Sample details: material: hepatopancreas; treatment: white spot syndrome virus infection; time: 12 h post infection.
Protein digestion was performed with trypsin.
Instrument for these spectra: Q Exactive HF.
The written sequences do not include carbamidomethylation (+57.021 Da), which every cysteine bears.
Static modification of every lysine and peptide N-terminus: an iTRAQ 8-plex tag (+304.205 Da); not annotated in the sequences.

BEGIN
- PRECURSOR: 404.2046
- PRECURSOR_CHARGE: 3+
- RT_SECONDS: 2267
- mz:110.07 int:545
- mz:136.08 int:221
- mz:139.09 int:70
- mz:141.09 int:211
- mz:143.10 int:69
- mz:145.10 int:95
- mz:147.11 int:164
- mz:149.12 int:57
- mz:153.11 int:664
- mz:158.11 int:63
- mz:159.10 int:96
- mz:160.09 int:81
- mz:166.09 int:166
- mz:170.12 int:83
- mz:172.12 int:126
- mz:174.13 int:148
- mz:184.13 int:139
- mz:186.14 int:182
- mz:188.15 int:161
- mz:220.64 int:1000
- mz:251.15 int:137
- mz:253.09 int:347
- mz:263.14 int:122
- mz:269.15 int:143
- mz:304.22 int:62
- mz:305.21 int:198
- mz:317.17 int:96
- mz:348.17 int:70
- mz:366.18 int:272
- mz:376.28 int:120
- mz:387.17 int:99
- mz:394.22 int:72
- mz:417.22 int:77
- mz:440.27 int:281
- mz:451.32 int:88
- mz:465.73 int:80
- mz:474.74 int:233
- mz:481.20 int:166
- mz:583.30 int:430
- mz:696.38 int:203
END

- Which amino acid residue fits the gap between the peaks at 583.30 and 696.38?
  Observed difference: 113.08. Matching residue: leucine or isoleucine (L/I). Residue mass: 113.08.

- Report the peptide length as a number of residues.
  Number of residues: 7.

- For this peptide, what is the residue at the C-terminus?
  F = phenylalanine.

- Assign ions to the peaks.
  - 166.09: y(1) +F
- 263.14: y(2) +P
- 583.30: b(2) +YD
- 696.38: b(3) +L
- 417.22: b(4)++ +H
- 474.74: b(5)++ +D
- 465.73: b(5)-H2O++
- 440.27: a(1)
- 366.18: internal DLH
- 481.20: internal DLHD
- 110.07: Imm-H
- 136.08: Imm-Y

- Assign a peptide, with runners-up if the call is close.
  YDLHDPF
How sure: 98%
Lower-ranked matches: none found

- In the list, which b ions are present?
  b2, b3, b4 and b5.

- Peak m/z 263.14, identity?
  The signal at m/z 263.14 corresponds to y(2), namely the last 2 residues (PF), charge 1+.

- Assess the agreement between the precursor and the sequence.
  The theoretical value, m/z 404.2064, yields a relative error of -4.4 ppm.